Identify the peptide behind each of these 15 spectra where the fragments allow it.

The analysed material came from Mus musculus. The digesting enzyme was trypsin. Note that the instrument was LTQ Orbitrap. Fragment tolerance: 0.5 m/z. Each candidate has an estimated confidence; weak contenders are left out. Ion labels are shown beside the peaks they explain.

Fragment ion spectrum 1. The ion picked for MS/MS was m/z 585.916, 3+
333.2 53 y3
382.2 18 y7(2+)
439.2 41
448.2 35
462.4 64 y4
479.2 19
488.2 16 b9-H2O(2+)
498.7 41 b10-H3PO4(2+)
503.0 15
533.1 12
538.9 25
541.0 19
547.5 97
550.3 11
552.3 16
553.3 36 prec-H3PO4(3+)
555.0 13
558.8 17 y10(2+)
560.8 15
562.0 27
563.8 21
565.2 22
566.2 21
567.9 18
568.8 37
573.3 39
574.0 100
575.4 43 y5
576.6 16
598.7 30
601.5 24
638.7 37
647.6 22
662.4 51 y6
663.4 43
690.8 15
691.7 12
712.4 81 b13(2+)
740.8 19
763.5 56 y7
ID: S[Phospho]RTASGSS[Phospho]VTSLEGTR, 0.20; or S[Phospho]RTASGS[Phospho]SVTSLEGTR, 0.20; or SRTAS[Phospho]GSS[Phospho]VTSLEGTR, 0.10; or SRTAS[Phospho]GS[Phospho]SVTSLEGTR, 0.10
The doubt is over which residue is modified.

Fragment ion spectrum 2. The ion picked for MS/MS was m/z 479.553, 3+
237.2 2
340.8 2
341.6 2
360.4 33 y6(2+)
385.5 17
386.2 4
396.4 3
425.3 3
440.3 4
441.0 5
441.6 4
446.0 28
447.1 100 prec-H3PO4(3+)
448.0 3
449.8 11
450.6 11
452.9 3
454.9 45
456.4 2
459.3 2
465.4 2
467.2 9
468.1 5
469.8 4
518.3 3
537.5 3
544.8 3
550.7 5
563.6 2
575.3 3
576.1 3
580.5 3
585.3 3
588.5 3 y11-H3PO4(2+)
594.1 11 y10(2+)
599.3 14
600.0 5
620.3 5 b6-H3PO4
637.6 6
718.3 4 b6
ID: YSGSRS[Phospho]PGFSRR, 0.25; or YSGS[Phospho]RSPGFSRR, 0.10
The doubt is over which residue is modified.

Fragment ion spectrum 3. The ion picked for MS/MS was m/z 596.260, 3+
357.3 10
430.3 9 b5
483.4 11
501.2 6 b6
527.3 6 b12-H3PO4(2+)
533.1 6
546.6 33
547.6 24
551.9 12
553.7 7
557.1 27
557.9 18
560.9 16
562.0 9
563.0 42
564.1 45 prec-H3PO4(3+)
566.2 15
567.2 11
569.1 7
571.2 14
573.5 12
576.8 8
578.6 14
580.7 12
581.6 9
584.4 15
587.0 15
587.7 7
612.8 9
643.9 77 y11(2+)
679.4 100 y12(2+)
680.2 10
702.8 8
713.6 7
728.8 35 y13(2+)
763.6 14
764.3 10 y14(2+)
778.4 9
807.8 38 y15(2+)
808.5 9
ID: TASAVAGKT[Phospho]PDAS[Phospho]PEPK, 0.90
Calculated monoisotopic mass: 1785.7587 Da
Protein: 26S proteasome non-ATPase regulatory subunit 1 (Psmd1, Q3TXS7)
Residues: 303-319

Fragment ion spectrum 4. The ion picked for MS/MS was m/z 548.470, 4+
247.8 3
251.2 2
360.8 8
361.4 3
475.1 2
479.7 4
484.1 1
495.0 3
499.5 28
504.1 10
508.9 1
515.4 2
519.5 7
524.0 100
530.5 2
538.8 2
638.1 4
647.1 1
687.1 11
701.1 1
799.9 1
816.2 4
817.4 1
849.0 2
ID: no confident match

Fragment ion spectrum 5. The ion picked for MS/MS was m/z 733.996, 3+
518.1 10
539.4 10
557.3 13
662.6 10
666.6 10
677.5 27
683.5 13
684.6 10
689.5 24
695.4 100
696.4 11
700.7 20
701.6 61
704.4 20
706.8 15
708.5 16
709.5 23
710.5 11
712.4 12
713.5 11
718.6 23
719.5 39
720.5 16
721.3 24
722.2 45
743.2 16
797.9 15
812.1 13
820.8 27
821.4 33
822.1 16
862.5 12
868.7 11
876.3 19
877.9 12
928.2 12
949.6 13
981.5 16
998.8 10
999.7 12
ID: no confident match

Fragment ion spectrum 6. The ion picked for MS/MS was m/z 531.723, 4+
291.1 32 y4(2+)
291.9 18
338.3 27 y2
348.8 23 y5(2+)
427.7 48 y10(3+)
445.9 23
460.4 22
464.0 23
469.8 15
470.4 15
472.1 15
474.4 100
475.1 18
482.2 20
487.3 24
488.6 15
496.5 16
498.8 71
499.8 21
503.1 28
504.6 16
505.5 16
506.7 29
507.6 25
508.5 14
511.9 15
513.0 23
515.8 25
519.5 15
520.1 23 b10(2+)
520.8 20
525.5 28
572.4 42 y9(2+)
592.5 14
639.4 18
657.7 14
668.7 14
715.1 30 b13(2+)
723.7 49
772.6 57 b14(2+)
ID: DDDRTAGIHGDC[Carbamidomethyl]DDDKYR, 0.55

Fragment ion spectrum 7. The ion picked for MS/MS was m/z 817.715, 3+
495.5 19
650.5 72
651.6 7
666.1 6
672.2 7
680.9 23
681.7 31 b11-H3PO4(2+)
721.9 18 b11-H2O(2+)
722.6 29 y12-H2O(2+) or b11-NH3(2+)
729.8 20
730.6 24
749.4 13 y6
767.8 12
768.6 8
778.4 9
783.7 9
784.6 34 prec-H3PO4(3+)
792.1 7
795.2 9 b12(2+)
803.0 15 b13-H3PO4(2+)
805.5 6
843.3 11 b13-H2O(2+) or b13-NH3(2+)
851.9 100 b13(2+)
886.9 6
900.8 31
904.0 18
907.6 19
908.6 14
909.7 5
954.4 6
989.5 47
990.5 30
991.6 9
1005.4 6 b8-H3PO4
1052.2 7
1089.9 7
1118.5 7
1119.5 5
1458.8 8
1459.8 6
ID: QKLPS[Phospho]Y[Phospho]ILENNELTELC[Carbamidomethyl]VK, 0.85
Calculated monoisotopic mass: 2450.1205 Da
Protein: Intermembrane lipid transfer protein VPS13B (Vps13b, Q80TY5)
Residues: 2742-2760

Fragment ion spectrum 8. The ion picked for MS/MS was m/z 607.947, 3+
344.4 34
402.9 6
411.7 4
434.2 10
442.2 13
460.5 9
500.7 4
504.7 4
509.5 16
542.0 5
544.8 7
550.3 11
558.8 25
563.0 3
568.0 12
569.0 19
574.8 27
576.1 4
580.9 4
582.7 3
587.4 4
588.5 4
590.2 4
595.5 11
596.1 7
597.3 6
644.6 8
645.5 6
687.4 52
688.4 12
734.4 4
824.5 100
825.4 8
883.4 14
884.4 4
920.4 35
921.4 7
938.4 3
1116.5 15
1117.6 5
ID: unknown

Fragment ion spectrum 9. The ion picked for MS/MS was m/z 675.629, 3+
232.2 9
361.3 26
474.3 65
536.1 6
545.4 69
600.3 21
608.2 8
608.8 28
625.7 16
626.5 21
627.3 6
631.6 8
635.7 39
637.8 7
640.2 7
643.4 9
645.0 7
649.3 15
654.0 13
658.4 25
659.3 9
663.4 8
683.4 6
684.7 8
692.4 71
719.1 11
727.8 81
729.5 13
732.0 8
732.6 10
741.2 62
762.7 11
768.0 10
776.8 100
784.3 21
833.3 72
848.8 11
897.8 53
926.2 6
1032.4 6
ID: none found

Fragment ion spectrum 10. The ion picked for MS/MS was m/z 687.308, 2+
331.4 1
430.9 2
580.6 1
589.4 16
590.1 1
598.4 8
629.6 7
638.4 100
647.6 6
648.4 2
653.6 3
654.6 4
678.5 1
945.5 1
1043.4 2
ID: no reliable match

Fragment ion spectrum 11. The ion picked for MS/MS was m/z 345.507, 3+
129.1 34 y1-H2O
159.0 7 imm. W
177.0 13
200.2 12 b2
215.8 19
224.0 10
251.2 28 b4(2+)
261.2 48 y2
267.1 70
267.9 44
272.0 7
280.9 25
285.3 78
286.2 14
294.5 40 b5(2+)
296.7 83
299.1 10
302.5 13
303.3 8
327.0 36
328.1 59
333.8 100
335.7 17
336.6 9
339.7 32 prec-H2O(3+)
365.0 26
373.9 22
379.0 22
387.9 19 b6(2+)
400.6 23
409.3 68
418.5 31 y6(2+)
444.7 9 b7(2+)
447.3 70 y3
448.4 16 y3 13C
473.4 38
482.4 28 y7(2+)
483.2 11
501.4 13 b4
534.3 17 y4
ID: AKWDSWNK, 0.80

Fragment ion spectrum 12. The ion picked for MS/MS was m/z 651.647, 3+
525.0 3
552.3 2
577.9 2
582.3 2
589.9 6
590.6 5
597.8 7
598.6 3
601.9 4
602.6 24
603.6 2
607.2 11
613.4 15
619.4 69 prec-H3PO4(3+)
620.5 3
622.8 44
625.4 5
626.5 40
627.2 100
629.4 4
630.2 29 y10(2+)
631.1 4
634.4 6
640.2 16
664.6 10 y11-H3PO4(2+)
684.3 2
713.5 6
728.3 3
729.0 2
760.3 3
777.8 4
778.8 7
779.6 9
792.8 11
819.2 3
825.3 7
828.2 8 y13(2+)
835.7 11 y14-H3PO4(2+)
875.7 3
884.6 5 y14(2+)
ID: GQLTKS[Phospho]PLAQMEEERR, 0.85
Calculated monoisotopic mass: 1951.9187 Da
Protein: Septin-7 (Septin7, O55131)
Residues: 328-343

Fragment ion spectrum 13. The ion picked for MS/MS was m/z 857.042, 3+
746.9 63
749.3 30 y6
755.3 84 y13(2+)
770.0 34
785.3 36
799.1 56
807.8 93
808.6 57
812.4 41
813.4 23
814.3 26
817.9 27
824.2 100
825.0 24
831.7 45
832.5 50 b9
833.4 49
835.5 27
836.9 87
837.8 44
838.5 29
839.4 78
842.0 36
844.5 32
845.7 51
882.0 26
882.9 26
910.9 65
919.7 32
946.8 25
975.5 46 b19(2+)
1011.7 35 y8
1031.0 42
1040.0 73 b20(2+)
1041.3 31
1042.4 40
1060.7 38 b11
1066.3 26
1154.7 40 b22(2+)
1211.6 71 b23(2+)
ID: SLGDSSLATDLPSAKDDFEEDNNE, 0.90
Calculated monoisotopic mass: 2568.0987 Da
Protein: Isoform 3 of Ankyrin-2 (Ank2, Q8C8R3-3)
Residues: 1027-1050

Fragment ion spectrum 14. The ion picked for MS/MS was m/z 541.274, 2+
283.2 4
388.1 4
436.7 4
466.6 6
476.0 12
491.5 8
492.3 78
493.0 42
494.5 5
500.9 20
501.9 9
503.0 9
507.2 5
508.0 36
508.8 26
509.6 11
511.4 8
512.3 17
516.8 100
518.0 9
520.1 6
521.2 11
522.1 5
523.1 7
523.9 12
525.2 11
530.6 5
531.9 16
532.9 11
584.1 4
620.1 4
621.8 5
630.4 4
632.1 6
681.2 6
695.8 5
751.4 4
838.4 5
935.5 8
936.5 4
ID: unassigned

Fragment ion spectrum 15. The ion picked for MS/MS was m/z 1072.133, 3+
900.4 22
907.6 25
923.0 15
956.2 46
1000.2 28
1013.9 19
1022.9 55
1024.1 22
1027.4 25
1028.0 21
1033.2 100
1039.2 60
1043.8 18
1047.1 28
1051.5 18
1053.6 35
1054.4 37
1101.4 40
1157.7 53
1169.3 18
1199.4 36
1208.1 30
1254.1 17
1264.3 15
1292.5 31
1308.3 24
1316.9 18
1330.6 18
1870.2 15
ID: unassigned